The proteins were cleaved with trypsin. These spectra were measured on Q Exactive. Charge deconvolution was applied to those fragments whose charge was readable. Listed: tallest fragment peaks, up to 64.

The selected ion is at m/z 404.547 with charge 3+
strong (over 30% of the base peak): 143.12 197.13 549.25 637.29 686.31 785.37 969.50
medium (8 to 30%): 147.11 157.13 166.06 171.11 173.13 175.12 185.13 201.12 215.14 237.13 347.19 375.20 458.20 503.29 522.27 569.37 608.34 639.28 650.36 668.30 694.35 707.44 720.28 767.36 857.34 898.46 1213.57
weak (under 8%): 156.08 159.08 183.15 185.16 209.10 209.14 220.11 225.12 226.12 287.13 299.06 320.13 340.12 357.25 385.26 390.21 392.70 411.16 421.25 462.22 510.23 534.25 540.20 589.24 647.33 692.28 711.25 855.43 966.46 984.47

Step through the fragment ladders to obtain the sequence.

The precursor ion (m/z 404.547, charge 3+) has a neutral mass of 1210.619 Da.

Series: y; read from: C-terminus; start: water plus a proton (19.018):
y1 147.11: +128.09 = K
y3 347.19: +200.08 = a gap that could be A + E, or C + P
y4 462.22: +115.03 = D
y5 549.25: +87.03 = S
y6 686.31: +137.06 = H
y7 785.37: +99.06 = V
y8 898.46: +113.09 = L/I
y9 969.50: +71.04 = A
Delta (MH+ - last y): 242.13 = a gap that could be E + L/I, or K + N

Reading, N- to C-terminus: [gap 242.13]ALVHSD[gap 200.08]K (unresolved stretches are given as masses). L is written for L/I.

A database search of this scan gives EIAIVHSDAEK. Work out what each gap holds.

- EI: calculated 242.127, observed 242.13
- AE: calculated 200.080, observed 200.08
Peptide mass: 1210.619 Da (calculated).

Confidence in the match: 99%
Labelled peaks: 147.11 [y1], 215.14 [a2], 225.12 [b2-18], 340.12 [internal HSD], 347.19 [y3], 411.16 [internal HSDA], 421.25 [internal AIVH], 462.22 [y4], 549.25 [y5], 668.30 [y6-18], 686.31 [y6], 767.36 [y7-18], 785.37 [y7], 898.46 [y8], 969.50 [y9]